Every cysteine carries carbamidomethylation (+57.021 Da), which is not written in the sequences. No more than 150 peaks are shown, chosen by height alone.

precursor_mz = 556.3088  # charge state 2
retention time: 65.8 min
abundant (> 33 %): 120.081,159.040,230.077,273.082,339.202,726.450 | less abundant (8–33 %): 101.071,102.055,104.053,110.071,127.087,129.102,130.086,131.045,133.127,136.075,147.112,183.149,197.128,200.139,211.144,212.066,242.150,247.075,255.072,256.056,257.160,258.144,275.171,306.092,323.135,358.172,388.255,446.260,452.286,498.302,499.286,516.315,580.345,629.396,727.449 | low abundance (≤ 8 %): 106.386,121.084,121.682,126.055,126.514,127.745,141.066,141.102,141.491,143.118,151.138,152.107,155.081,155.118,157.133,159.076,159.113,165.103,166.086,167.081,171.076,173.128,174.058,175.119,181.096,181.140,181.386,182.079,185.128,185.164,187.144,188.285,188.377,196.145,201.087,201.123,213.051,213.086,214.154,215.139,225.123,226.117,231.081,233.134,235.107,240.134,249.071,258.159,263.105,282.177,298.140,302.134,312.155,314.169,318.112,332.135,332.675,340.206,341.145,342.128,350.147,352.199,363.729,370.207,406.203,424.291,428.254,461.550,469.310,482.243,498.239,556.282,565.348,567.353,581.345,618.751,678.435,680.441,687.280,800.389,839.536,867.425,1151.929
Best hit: [Carbamyl]-DNLPIQIQK (confident)
Elemental formula: C48H82N14O16
Error: -0.2 ppm
Order taken from the database: none
Marked peaks: 101.071 -> Q immonium; 129.102 -> y1-H2O; 130.086 -> y1-NH3; 131.045 -> a1; 147.112 -> y1; 159.040 -> b1; 255.072 -> b2-H2O; 256.056 -> b2-NH3; 257.160 -> y2-H2O; 258.144 -> y2-NH3; 273.082 -> b2; 275.171 -> y2; 339.202 -> int(PIQ); 340.206 -> int(PIQ)+i; 358.172 -> a3; 363.729 -> y6^2; 370.207 -> int(QIQ); 388.255 -> y3; 452.286 -> int(LPIQ); 498.302 -> y4-H2O; 499.286 -> y4-NH3; 516.315 -> y4; 580.345 -> int(PIQIQ); 581.345 -> int(PIQIQ)+i; 629.396 -> y5; 726.450 -> y6; 727.449 -> y6+i; 839.536 -> y7

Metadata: The specimen is from Homo sapiens. Protein digestion was performed with trypsin. These are HCD spectra.